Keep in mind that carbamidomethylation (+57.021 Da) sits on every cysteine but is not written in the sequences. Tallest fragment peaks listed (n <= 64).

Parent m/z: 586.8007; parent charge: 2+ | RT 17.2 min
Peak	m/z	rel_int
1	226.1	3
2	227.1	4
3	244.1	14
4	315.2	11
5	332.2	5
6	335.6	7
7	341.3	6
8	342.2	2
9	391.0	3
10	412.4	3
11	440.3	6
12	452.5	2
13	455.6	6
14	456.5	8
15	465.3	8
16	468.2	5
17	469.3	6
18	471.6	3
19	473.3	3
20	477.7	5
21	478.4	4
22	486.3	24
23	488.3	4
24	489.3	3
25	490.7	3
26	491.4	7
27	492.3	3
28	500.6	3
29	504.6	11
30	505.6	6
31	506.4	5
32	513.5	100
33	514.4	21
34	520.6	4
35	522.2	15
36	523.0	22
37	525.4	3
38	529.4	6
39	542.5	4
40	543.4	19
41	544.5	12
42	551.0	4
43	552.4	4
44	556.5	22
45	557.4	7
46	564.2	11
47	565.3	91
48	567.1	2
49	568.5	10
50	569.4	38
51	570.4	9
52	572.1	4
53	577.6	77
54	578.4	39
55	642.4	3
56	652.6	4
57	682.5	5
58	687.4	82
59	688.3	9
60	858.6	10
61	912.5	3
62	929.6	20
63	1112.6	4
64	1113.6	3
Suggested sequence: DQAK[+43.0058]PVSEQK - 90%
Elemental formula: C48H81N15O19; Calculated mass: 1171.5833 Da; Precursor mass error: +3.0 ppm; Share of listed intensity explained: 46%; Bond coverage: 5 of 9; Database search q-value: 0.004; Measured neutral mass: 1171.587 Da; Order taken from the database: P5-V6, S7-K10
Fragment assignments:
565.3 → b(5)-H2O
687.4 → y(6)
577.6 → precursor-H2O^2
486.3 → b(4)
929.6 → y(8)
244.1 → b(2)
315.2 → b(3)
858.6 → y(7)
688.3 → y(6) isotope
465.3 → y(8)^2
491.4 → y(4)
469.3 → b(4)-NH3
529.4 → y(9)^2
682.5 → b(6)
468.2 → b(4)-H2O
227.1 → b(2)-NH3
473.3 → y(4)-H2O
912.5 → y(8)-NH3
226.1 → b(2)-H2O
492.3 → y(4) isotope

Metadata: The sample originates from Bacillus subtilis subsp. subtilis str. 168. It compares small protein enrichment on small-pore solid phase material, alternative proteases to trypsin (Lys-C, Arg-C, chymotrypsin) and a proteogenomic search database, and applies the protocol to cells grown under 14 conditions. Sample conditions: strain: 168 trp+; material: cells; extract: Lys-C digest; method: LTQ Orbitrap Elite, CID. The protease here was trypsin. The method of fragmentation was CID. The fragment scans are low resolution (about ±0.5 m/z).